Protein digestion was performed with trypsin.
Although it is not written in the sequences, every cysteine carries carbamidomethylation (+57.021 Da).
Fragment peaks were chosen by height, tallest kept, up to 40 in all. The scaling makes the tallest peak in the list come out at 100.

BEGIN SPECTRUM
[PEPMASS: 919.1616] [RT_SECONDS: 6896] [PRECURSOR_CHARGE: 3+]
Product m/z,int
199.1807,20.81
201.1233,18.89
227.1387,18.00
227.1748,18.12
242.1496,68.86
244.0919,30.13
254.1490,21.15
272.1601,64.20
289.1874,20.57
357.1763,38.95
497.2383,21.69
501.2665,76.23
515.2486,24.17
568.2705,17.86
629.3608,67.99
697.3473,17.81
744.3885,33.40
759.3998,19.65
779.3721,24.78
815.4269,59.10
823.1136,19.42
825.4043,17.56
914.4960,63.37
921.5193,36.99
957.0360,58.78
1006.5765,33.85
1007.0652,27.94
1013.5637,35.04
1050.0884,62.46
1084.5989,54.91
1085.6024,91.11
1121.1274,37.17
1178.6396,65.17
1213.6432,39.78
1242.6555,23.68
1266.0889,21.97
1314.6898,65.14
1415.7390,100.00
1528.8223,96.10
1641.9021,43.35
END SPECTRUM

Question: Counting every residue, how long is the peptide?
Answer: Residues: 27.

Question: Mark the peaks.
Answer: 501.2665 = y4; 629.3608 = y5; 744.3885 = y6; 815.4269 = y7; 914.4960 = y8; 1013.5637 = y9; 1084.5989 = y10; 1213.6432 = y11; 1314.6898 = y12; 1415.7390 = y13; 1528.8223 = y14; 1641.9021 = y15; 921.5193 = y17^2+; 957.0360 = y18^2+; 1006.5765 = y19^2+; 1050.0884 = y20^2+; 1085.6024 = y21^2+; 1121.1274 = y22^2+; 1178.6396 = y23^2+; 1242.6555 = y24^2+; 272.1601 = b3; 515.2486 = b5; 254.1490 = b3-H2O; 497.2383 = b5-H2O; 568.2705 = b6-H2O; 825.4043 = b9-H2O; 199.1807 = internal-LI-CO; 201.1233 = internal-SL; 227.1748 = internal-LI; 242.1496 = internal-LQ; 244.0919 = internal-QN(+0.98); 357.1763 = internal-LQN(+0.98)

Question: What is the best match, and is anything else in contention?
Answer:
1. SALQN(+0.98)AASVASLILTTEAVVADKPEQK 0.95

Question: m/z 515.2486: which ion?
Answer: What appears at m/z 515.2486 is b5, namely the first 5 residues (SALQN), charge 1+.

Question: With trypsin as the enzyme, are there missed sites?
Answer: No, none.

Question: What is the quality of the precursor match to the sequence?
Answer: The m/z calculates to 919.1623, so the error is -0.8 ppm.

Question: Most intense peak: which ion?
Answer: What appears at m/z 1415.7390 is y13, namely the last 13 residues (TTEAVVADKPEQK), charge 1+.